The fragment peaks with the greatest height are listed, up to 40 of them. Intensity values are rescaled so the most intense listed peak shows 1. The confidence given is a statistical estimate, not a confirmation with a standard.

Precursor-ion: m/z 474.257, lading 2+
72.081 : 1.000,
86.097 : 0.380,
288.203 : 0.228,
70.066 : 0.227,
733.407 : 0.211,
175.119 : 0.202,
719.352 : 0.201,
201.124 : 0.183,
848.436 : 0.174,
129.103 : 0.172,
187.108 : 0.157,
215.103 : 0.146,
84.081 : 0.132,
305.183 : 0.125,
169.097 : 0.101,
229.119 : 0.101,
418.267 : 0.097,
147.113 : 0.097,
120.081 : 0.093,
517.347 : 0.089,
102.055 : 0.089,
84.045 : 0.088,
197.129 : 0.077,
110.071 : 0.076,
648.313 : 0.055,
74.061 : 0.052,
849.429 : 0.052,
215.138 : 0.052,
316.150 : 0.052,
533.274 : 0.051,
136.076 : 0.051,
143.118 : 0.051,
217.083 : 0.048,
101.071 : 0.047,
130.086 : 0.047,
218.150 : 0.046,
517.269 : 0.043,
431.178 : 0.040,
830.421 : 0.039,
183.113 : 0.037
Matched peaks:
72.081	Imm-V
84.045	Imm-E-H2O
84.081	Imm-K-NH3
86.097	Imm-L/I
102.055	Imm-E
129.103	y1-H2O
130.086	y1-NH3
147.113	y1
187.108	a2
201.124	y2-NH3
215.103	b2
217.083	internal SE
218.150	y2
229.119	internal EV
305.183	y3
316.150	internal SEV
418.267	y4
431.178	b4
733.407	y7
830.421	y8-H2O
848.436	y8
Peptide candidates:
1. VDSEVLSAK - 99%
Mods: none; Chemical formula: C40H70N10O16; Matched intensity: 66%; Bonds covered: 7 of 8; Source protein: MMS19 nucleotide excision repair protein homolog (MMS19, Q96T76); Stretches of unproven order: S3-E4

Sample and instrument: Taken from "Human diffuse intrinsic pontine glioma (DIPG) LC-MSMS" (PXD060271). The specimen is from Homo sapiens. The protein sample was treated with trypsin for digestion. These are HCD spectra acquired on Q Exactive HF.